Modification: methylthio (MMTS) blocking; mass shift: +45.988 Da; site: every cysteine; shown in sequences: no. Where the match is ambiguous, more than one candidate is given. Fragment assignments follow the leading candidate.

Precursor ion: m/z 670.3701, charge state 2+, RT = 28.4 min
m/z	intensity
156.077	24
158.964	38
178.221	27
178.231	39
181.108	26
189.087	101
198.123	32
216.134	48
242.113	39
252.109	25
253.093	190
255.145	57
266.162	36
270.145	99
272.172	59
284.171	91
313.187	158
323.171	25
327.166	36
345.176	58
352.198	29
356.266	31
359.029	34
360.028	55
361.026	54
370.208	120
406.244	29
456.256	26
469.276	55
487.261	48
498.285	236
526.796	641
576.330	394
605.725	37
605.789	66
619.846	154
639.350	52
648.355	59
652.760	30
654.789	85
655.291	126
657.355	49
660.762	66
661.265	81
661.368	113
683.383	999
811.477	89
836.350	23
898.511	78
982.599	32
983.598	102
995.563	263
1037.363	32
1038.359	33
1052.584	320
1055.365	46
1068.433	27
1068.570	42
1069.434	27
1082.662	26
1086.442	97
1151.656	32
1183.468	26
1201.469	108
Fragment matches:
189.087	b2
198.123	internal SK-H2O
216.134	internal SK
242.113	internal GPS
255.145	y2-NH3
270.145	b3-H2O
272.172	y2
313.187	internal PSK
327.166	b4-H2O
345.176	b4
370.208	internal GPSK
406.244	y7^2
487.261	y4
498.285	y9^2
526.796	y10^2
576.330	y11^2
619.846	y12^2
639.350	b7-H2O
657.355	b7
661.368	prec-H2O^2
683.383	y6
811.477	y7
898.511	y8
995.563	y9
1052.584	y10
1068.570	b11
1151.656	y11
Match: TSVGPSKPVSQPR (prob. 0.99)
Monoisotopic mass: 1338.7256 Da
Precursor mass error: +0.1 ppm
Matched intensity: 69%
Precursor neutral mass: 1338.726 Da

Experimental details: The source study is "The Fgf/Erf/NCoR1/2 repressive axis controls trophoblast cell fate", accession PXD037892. Material from Mus musculus was analysed. Conditions of this sample: strain: TSGFP trophoblast stem cell line; material: trophoblast stem cells; genotype: Tbl1x-3xFlag overexpression; treatment: PD0325901; dose: 3 µM; extract: anti-FLAG co-immunoprecipitation of nuclear extract, on-bead digest; method: Orbitrap Fusion Lumos. The proteins had been digested by trypsin. Fragmentation: HCD.